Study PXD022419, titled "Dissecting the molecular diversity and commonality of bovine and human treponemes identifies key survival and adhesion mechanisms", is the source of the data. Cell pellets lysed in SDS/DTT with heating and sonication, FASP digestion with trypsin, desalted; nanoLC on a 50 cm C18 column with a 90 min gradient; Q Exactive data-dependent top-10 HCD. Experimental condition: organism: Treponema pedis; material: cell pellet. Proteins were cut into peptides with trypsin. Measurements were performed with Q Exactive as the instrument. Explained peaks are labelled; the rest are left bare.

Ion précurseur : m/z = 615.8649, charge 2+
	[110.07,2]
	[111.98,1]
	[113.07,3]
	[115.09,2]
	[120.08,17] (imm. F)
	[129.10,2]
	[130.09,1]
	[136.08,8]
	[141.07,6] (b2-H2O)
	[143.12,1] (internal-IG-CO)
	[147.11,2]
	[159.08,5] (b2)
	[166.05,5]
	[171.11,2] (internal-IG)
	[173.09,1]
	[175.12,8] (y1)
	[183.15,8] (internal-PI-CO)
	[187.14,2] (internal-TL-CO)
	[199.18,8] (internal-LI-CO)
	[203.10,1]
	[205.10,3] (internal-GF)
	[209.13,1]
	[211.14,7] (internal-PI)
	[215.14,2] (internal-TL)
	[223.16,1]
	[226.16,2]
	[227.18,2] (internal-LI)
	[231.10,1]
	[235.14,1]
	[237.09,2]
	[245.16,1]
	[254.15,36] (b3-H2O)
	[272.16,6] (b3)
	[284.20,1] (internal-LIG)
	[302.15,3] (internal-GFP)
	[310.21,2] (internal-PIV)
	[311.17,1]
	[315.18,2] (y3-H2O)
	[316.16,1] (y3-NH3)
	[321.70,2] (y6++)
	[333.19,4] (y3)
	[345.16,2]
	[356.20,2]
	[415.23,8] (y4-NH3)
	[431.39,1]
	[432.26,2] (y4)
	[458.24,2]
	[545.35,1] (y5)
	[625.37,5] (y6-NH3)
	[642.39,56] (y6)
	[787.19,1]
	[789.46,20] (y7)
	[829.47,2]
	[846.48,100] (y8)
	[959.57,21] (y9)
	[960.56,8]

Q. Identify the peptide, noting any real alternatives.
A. GTLIGFPIVGTR
Est. probability: 99%

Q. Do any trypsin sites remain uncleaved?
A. None were missed.